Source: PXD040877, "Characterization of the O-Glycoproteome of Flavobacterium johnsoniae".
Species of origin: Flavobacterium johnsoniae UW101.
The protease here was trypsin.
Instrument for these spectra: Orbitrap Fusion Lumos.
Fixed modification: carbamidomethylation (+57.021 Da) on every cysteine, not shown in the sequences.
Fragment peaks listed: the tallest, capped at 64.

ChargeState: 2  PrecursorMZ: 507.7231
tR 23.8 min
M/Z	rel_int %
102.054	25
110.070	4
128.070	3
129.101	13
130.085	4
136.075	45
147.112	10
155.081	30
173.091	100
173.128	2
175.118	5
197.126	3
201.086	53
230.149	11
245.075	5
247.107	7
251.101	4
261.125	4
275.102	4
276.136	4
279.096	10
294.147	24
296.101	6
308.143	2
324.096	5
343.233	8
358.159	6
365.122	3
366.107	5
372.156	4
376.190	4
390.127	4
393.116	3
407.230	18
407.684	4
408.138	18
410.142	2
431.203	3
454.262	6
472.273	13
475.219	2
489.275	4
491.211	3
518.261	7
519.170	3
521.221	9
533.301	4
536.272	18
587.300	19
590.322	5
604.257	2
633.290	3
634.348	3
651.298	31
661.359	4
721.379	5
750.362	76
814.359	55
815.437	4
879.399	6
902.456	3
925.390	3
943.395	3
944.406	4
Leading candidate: AEYDELM[Oxidation]K, 0.99
Elemental formula: C43H67N9O17S | Monoisotopic mass: 1013.4376 Da | Precursor mass error: -5.8 ppm | Cleavages seen: 7 of 7 | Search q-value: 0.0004 | Protein's organism: Flavobacterium johnsoniae
Peak labels:
mz,ion
147.11,y1
294.15,y2
407.23,y3
536.27,y4
651.30,y5
814.36,y6
407.68,y6²⁺
943.40,y7
201.09,b2
129.10,y1-H2O
130.09,y1-NH3
230.15,y2-CH4SO
276.14,y2-H2O
343.23,y3-CH4SO
472.27,y4-CH4SO
518.26,y4-H2O
587.30,y5-CH4SO
633.29,y5-H2O
750.36,y6-CH4SO
879.40,y7-CH4SO
925.39,y7-H2O
173.09,a2
245.08,int. DE
251.10,int. YD-CO
261.13,int. LM[Oxidation]
279.10,int. YD
358.16,int. DEL
390.13,int. EYD-H2O
408.14,int. EYD
521.22,int. YDEL
102.05,immonium E
136.08,immonium Y
944.41,y7 13C